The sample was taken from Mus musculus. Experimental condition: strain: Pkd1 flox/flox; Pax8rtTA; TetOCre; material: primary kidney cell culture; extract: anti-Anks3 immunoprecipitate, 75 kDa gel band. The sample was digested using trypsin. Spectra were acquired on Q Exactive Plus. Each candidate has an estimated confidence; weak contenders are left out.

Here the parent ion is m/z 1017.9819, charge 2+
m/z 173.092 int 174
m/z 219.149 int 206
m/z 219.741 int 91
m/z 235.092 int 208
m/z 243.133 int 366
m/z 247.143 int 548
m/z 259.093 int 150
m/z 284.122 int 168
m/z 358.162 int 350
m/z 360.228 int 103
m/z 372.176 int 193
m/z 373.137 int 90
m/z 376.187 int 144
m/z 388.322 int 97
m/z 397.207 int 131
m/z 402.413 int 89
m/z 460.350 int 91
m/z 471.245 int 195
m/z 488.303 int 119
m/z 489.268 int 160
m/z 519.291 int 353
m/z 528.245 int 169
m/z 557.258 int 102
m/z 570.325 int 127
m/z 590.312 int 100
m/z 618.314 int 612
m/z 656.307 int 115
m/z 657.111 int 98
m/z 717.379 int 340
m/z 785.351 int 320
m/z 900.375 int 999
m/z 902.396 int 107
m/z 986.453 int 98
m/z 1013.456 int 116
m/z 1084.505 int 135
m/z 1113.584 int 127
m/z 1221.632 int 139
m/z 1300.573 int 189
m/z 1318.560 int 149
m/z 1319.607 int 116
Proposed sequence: FVIEEVPGELMQEDLATD (prob. 0.90)
Mods: none
Molecular formula: C89H139N19O33S
Precursor mass error: -0.5 ppm
Intensity explained: 51%
Bonds covered: 7 of 17
Stretches of unproven order: F1-V2, P7-L10, M11-A16, T17-D18
Assigned peaks:
m/z 173.092 int 174 label none
m/z 219.149 int 206 label a2
m/z 219.741 int 91 label none
m/z 235.092 int 208 label y2
m/z 243.133 int 366 label none
m/z 247.143 int 548 label b2
m/z 259.093 int 150 label none
m/z 284.122 int 168 label internal PGE
m/z 358.162 int 350 label internal EEV
m/z 360.228 int 103 label b3
m/z 372.176 int 193 label internal IEE
m/z 373.137 int 90 label internal QED
m/z 376.187 int 144 label none
m/z 388.322 int 97 label none
m/z 397.207 int 131 label internal PGEL
m/z 402.413 int 89 label none
m/z 460.350 int 91 label none
m/z 471.245 int 195 label internal VIEE
m/z 488.303 int 119 label none
m/z 489.268 int 160 label b4
m/z 519.291 int 353 label none
m/z 528.245 int 169 label internal PGELM
m/z 557.258 int 102 label none
m/z 570.325 int 127 label none
m/z 590.312 int 100 label a5
m/z 618.314 int 612 label b5
m/z 656.307 int 115 label internal PGELMQ
m/z 657.111 int 98 label none
m/z 717.379 int 340 label b6
m/z 785.351 int 320 label none
m/z 900.375 int 999 label none
m/z 902.396 int 107 label none
m/z 986.453 int 98 label none
m/z 1013.456 int 116 label none
m/z 1084.505 int 135 label none
m/z 1113.584 int 127 label b10
m/z 1221.632 int 139 label none
m/z 1300.573 int 189 label y12-H2O
m/z 1318.560 int 149 label y12
m/z 1319.607 int 116 label none